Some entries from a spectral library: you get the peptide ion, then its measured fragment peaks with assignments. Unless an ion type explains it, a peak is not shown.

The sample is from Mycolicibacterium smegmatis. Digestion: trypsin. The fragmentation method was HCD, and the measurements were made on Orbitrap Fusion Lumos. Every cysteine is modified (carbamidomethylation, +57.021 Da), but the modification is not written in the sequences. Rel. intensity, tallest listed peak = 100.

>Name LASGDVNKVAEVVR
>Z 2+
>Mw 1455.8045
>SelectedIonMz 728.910
157.133 Th / 11 a2
175.118 Th / 22 y1
185.127 Th / 14 b2
260.087 Th / 8 int. SGD
274.186 Th / 6 y2
331.123 Th / 7 int. ASGD
373.255 Th / 11 y3
426.198 Th / 7 b5-H2O
444.208 Th / 11 b5
502.294 Th / 9 y4
564.820 Th / 7 y10++
573.333 Th / 41 y5
636.846 Th / 100 y12++
672.359 Th / 19 y13++
672.403 Th / 31 y6
719.902 Th / 23 prec-H2O++
720.397 Th / 25 prec-NH3++
800.495 Th / 19 y7
884.476 Th / 9 b9
914.537 Th / 44 y8
1013.607 Th / 15 y9
1185.654 Th / 10 y11
1272.680 Th / 15 y12
Assignment confidence: near certain

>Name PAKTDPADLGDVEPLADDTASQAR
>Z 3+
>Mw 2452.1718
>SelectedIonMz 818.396
169.096 Th / 4 b2
175.118 Th / 4 y1
183.148 Th / 21 int. PL-CO
211.143 Th / 15 int. PL
229.117 Th / 5 int. DL
282.180 Th / 7 int. PLA
284.123 Th / 9 int. DPA
286.139 Th / 6 int. DLG
297.191 Th / 6 b3
374.214 Th / 3 y3
397.207 Th / 10 int. PADL
398.694 Th / 8 b8++
399.150 Th / 2 int. DPAD
401.165 Th / 6 int. DLGD
455.236 Th / 6 b9++
461.245 Th / 12 y4
495.254 Th / 3 b5-H2O
513.265 Th / 22 b5
532.282 Th / 12 y5
541.260 Th / 39 b11++
572.781 Th / 64 y11++
633.329 Th / 29 y6
646.312 Th / 3 b13-H2O++
655.315 Th / 15 b13++
681.353 Th / 5 b7
703.841 Th / 7 b14++
748.356 Th / 31 y7
796.382 Th / 19 b8
845.371 Th / 3 y8-H2O
863.382 Th / 53 y8
909.464 Th / 8 b9
913.421 Th / 4 y18-H2O++
916.408 Th / 4 y9-H2O
934.419 Th / 73 y9
1047.503 Th / 22 y10
1063.498 Th / 3 b11-H2O
1081.512 Th / 21 b11
1126.544 Th / 4 y11-H2O
1144.555 Th / 100 y11
1180.579 Th / 10 b12
1255.587 Th / 5 y12-H2O
1273.597 Th / 10 y12
1291.612 Th / 2 b13-H2O
1309.621 Th / 26 b13
1372.667 Th / 2 y13
1544.712 Th / 1 y15
Assignment confidence: near certain